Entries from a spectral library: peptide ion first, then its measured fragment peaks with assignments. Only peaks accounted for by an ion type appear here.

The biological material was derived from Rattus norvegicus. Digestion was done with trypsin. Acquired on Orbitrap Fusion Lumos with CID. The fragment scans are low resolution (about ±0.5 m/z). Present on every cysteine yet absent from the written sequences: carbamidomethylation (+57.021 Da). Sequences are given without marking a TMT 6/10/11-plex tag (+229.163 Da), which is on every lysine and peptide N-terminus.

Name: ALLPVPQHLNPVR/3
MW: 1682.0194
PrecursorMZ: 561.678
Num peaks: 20
368.25 9 y6++
371.26 6 y3
480.91 100 y8++
485.28 14 y4
486.11 3 y4 13C
527.38 32 b3
528.32 6 b3 13C
543.27 22 b8++
598.36 17 y5
599.70 16 b9++
656.97 12 b10++
723.45 61 b5
724.47 12 b5 13C
735.38 17 y6
736.31 4 y6 13C
863.55 3 y7
948.57 6 b7
949.66 2 b7 13C
960.54 20 y8
961.57 5 y8 13C
How sure: near certain, 99%

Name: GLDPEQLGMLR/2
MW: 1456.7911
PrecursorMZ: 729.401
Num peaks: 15
400.21 4 b2
463.27 11 y8-H2O++
476.23 5 y4
515.26 84 b3
589.30 4 y5
717.44 34 y6
718.47 4 y6 13C
720.57 17 precursor-H2O++
741.35 5 b5
943.47 100 y8
944.39 9 y8 13C
982.61 6 b7
1058.53 4 y9
1170.56 7 b9
1283.64 3 b10
How sure: near certain, 99%

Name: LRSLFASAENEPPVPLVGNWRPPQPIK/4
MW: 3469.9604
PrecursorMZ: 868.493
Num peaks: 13
577.79 15 y13+++
659.96 13 b10++
675.56 100 y16+++
724.27 38 b11++
760.99 14 y11++
773.06 27 b12++
794.50 8 y5-NH3
823.38 9 y20+++
908.47 9 y6
964.01 18 y15++
1012.76 82 y16++
1447.73 17 b11
1448.74 10 b11 13C
How sure: near certain, 99%